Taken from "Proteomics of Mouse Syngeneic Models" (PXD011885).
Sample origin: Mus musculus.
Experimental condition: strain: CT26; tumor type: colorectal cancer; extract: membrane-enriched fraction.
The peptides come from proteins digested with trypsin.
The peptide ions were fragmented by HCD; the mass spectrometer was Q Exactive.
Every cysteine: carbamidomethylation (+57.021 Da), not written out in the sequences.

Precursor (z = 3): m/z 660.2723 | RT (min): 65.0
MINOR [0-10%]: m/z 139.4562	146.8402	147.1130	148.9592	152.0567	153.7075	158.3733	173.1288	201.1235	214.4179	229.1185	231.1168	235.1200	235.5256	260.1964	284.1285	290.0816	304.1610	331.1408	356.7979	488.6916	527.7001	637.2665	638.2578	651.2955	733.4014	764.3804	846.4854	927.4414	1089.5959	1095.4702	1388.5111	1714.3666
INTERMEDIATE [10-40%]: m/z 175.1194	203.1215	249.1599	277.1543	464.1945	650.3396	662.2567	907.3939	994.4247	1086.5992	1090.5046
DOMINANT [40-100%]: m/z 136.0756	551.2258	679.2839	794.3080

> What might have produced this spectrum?
YLECASCTSLDQSCER - very high, 99%

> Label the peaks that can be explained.
175.12 is y1 | 304.16 is y2 | 464.19 is y3 | 551.23 is y4 | 679.28 is y5 | 794.31 is y6 | 907.39 is y7 | 994.42 is y8 | 1095.47 is y9 | 277.15 is b2 | 637.27 is b5 | 662.26 is y5-NH3 | 331.14 is y5-H2O++ | 249.16 is a2 | 173.13 is int(SL-CO) | 201.12 is int(SL) | 229.12 is int(LD) | 290.08 is int(EC) | 136.08 is Imm-Y

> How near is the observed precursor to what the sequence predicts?
Calc. m/z 660.2695, error +4.2 ppm.

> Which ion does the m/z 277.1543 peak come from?
The peak at m/z 277.1543 is the ion b2, which here means the first 2 residues (YL), charge 1+.

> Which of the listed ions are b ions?
b2 and b5.